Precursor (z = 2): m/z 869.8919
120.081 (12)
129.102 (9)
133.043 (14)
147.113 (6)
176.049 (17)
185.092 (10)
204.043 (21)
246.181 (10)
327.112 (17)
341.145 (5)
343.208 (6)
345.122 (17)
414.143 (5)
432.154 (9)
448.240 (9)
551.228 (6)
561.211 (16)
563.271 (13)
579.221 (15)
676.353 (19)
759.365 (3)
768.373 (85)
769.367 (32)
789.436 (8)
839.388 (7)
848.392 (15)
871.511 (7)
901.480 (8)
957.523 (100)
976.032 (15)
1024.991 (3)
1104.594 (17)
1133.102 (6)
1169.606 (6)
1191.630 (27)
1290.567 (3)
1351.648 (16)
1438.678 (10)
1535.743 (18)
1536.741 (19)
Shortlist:
1. [+43.0058]-C[+57.0215]PSC[+57.0215]SFPALLDSDVK - high, 99%
Chemical formula: C73H115N19O26S2
Monoisotopic mass: 1737.7702 Da
Bonds covered: 12 of 14
Stretches of unproven order: P7-A8, S12-D13
Labelled peaks: 120.081 imm(F), 129.102 y1-H2O, 133.043 imm(C(cam)), 147.113 y1, 176.049 a1, 185.092 internal PS, 204.043 b1, 246.181 y2, 327.112 internal PSC[+57.0215]-H2O, 345.122 internal PSC[+57.0215], 432.154 internal PSC[+57.0215]S, 448.240 y4, 563.271 y5, 579.221 internal PSC[+57.0215]SF, 676.353 y6, 759.365 y14-H2O++, 768.373 y14++, 789.436 y7, 957.523 y9, 1104.594 y10, 1191.630 y11, 1351.648 y12, 1438.678 y13, 1535.743 y14, 1536.741 y14 isotope

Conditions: Taxonomy: Homo sapiens. Conditions of this sample: strain: U2OS; treatment: hydroxyurea; time: 2 h; extract: His10-SUMO-2 conjugate purification (denaturing). Protein cleavage by trypsin. Fragmentation type: HCD.